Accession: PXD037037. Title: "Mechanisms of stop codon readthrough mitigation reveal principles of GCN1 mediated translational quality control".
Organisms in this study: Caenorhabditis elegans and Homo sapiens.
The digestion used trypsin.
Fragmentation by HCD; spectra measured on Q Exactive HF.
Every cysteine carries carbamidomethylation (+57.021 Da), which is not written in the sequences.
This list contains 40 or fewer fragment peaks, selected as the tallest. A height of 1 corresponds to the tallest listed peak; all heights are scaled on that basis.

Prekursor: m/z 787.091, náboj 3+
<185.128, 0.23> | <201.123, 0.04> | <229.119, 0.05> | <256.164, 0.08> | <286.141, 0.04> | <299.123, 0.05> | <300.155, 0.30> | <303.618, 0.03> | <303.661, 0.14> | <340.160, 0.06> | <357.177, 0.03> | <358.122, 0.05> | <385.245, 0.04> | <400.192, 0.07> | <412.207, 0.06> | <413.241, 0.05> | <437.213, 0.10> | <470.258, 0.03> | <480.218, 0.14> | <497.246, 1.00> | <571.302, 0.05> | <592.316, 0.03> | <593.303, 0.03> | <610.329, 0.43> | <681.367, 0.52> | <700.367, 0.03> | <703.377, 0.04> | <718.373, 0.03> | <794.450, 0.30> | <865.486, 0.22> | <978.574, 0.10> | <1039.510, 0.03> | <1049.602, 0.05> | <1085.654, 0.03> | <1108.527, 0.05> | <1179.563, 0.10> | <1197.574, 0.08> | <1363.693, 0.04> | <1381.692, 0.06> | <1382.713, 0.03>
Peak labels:
400.192 y4
497.246 y5
610.329 y6
681.367 y7
794.450 y8
865.486 y9
978.574 y10
1049.602 y11
185.128 b2
300.155 b3
413.241 b4
470.258 b5
571.302 b6
718.373 b7
1039.510 b10
1197.574 b12
1381.692 b14
480.218 y5-NH3
592.316 y6-H2O
593.303 y6-NH3
700.367 b7-H2O
1108.527 b11-H2O
1179.563 b12-H2O
1363.693 b14-H2O
385.245 a4
201.123 internal LD-CO
229.119 internal LD
256.164 internal ALA
286.141 internal DLG
Top hit: ALDLGTFTGYSALALALALPAD(-18.01)GR [highly likely]
Theoretical neutral mass: 2358.2583 Da; Intensity explained: 87%; Cleavages seen: 16 of 23; Source protein: Catechol O-methyltransferase domain-containing protein 1 (COMTD1, Q86VU5); Position in protein: 106-129; Observed mass: 2358.251 Da; Stretches of unproven order: A1-L2, T8-Y10, S11-A12, A21-R24